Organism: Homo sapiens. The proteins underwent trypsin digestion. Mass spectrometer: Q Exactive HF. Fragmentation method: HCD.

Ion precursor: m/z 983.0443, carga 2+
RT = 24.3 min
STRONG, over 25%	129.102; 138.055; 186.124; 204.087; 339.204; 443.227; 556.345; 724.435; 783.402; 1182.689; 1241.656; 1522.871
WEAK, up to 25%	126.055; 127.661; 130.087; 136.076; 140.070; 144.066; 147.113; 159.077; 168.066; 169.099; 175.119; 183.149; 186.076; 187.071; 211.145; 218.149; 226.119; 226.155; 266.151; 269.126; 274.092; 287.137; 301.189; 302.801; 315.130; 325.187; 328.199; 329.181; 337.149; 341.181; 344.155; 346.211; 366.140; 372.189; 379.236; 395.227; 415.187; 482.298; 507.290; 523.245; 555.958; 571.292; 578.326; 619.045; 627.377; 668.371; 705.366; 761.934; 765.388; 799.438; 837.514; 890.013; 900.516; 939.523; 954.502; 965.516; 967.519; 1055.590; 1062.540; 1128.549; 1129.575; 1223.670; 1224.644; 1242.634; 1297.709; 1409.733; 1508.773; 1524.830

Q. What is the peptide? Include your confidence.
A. AN(+0.98)AGKPKDPTFIPAPIQAK
Assignment confidence: 98%

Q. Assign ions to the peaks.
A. 129.102 -> y1-H2O; 130.087 -> y1-NH3; 147.113 -> y1; 159.077 -> a2; 169.099 -> internal PA; 183.149 -> internal IP-CO; 186.124 -> internal GK; 187.071 -> b2; 211.145 -> internal IP; 218.149 -> y2; 226.155 -> internal KP; 266.151 -> internal PAP; 287.137 -> a4; 315.130 -> b4; 328.199 -> y3-H2O; 329.181 -> y3-NH3; 339.204 -> internal PIQ; 341.181 -> internal PKD; 346.211 -> y3; 372.189 -> internal N(+0.98)AGK; 379.236 -> internal IPAP; 443.227 -> b5; 507.290 -> internal PAPIQ; 523.245 -> b6-NH3; 556.345 -> y5; 578.326 -> internal PAPIQA; 627.377 -> y6; 668.371 -> b7; 705.366 -> b14^2; 724.435 -> y7; 761.934 -> y14^2; 765.388 -> b8-H2O; 783.402 -> b8; 837.514 -> y8; 890.013 -> y17^2; 1128.549 -> b11; 1182.689 -> y11; 1224.644 -> b12-NH3; 1241.656 -> b12; 1297.709 -> y12; 1409.733 -> b14; 1522.871 -> y14

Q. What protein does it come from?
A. Angiotensinogen (AGT, P01019), residues 48 to 66.